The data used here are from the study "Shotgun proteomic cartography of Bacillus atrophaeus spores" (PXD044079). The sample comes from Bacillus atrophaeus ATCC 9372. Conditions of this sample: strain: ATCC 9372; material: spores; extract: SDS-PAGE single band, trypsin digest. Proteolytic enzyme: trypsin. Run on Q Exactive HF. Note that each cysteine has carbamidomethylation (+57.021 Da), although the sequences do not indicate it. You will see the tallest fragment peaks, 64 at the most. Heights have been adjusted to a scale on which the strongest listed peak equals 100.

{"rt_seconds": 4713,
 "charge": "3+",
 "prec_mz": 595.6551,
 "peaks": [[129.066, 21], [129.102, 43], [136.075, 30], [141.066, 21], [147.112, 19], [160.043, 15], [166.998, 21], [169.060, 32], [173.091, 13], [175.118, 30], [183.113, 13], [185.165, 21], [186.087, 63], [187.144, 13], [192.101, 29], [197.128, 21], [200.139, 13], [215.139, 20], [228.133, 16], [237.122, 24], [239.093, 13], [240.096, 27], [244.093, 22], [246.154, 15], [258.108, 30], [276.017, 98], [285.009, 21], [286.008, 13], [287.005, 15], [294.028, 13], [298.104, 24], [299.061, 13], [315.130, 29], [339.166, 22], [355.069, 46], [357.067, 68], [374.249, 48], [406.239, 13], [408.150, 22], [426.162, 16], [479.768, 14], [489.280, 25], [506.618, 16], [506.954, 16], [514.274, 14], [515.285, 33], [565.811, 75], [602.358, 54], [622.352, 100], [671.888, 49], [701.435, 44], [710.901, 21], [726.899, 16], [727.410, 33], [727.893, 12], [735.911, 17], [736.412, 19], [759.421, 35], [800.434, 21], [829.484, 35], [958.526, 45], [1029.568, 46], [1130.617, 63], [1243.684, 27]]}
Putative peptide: ANEQVLTAEQVIDKAR 99%
Molecular formula: C75H129N23O27
Explained intensity: 62%
Bonds covered: 14 of 15
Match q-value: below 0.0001
Protein match: GTP pyrophosphokinase (BATR1942_11530, A0ABM5LZJ3)
Protein's organism: Bacillus atrophaeus
Neutral mass: 1783.943 Da
Order not shown by the fragments: A1-N2
Fragment matches: 175.118 y1+ +R, 246.154 y2+ +A, 374.249 y3+ +K, 489.280 y4+ +D, 602.358 y5+ +I, 701.435 y6+ +V, 829.484 y7+ +Q, 958.526 y8+ +E, 479.768 y8++, 1029.568 y9+ +A, 515.285 y9++, 1130.617 y10+ +T, 565.811 y10++, 1243.684 y11+ +L, 622.352 y11++, 671.888 y12++ +V, 735.911 y13++ +Q, 800.434 y14++ +E, 186.087 b2+ +AN, 315.130 b3+ +E, 406.239 y7-H2O++, 726.899 y13-H2O++, 727.410 y13-NH3++, 169.060 b2-NH3+, 298.104 b3-NH3+, 426.162 b4-NH3+, 173.091 internal-TA, 187.144 internal-LT-CO, 197.128 internal-LT-H2O, 200.139 internal-KA, 215.139 internal-LT, 228.133 internal-QV, 240.096 internal-EQ-H2O, 244.093 internal-NE, 258.108 internal-EQ, 736.412 y13++ iso1